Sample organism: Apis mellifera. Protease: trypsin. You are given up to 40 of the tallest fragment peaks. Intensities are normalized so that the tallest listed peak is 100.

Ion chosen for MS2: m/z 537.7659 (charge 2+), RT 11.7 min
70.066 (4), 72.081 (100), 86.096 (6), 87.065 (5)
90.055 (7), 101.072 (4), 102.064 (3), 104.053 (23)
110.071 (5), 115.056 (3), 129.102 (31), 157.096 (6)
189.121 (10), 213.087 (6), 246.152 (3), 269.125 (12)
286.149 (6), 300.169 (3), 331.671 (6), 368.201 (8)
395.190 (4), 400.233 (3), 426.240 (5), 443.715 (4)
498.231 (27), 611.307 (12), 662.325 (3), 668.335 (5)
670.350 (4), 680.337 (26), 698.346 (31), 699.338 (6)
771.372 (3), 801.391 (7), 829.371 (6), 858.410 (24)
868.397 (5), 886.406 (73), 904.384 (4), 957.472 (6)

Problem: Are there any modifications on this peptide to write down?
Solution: Modifications to report: none.

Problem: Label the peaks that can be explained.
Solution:
- immonium P, 70.066
- immonium V, 72.081
- immonium L/I, 86.096
- y1, 90.055
- immonium M, 104.053
- int GV-CO, 129.102
- int GV, 157.096
- y2, 189.121
- int PD, 213.087
- y3, 246.152
- b2-NH3, 269.125
- b2, 286.149
- b8^2, 443.715
- b4, 498.231
- b5, 611.307
- a6, 670.350
- b6-H2O, 680.337
- b6, 698.346
- b6 iso1, 699.338
- y8-H2O, 771.372
- a7, 801.391
- b7, 829.371
- a8, 858.410
- b8-H2O, 868.397
- b8, 886.406

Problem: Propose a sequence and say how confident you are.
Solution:
1. ERPDLSMGVA, 99%

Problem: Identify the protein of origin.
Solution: Uncharacterized protein LOC102654799 (LOC102654799, A0A7M7MWM1), residues 92 to 101.